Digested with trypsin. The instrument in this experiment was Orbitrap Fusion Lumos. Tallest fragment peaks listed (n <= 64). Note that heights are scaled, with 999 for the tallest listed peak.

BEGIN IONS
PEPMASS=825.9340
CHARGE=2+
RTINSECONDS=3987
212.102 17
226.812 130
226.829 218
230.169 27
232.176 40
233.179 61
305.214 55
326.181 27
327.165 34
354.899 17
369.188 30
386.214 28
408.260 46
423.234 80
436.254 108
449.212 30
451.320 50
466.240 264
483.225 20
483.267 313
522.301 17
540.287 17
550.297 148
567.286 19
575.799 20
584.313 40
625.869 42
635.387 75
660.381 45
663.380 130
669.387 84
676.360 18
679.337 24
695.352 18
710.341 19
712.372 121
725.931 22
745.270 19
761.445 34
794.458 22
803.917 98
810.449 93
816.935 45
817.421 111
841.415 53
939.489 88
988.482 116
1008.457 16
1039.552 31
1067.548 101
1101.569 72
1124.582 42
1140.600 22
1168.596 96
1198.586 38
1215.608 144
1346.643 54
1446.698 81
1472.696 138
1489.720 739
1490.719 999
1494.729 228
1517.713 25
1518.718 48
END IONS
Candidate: [TMTpro]-MNIFEQTPPNR
How sure: near certain, 99%
Molecular formula: C66[13C]7H116N18[15N]2O21S
Matched intensity: 40%
Cleavages seen: 8 of 10
Neutral mass: 1649.853 Da
Stretches of unproven order: P9-R11
Annotation: 305.214 (cleaved tag) | 327.165 (QTP internal) | 369.188 (y3-NH3) | 386.214 (y3) | 408.260 (a1) | 436.254 (b1) | 466.240 (y4-NH3) | 483.267 (y4) | 522.301 (a2) | 550.297 (b2) | 567.286 (y5-NH3) | 584.313 (y5) | 635.387 (a3) | 663.380 (b3) | 695.352 (y6-NH3) | 712.372 (y6) | 810.449 (b4) | 817.421 (precursor-NH3(2+)) | 841.415 (y7) | 939.489 (b5) | 988.482 (y8) | 1039.552 (a6) | 1067.548 (b6) | 1101.569 (y9) | 1140.600 (a7) | 1168.596 (b7) | 1198.586 (y10-NH3) | 1215.608 (y10)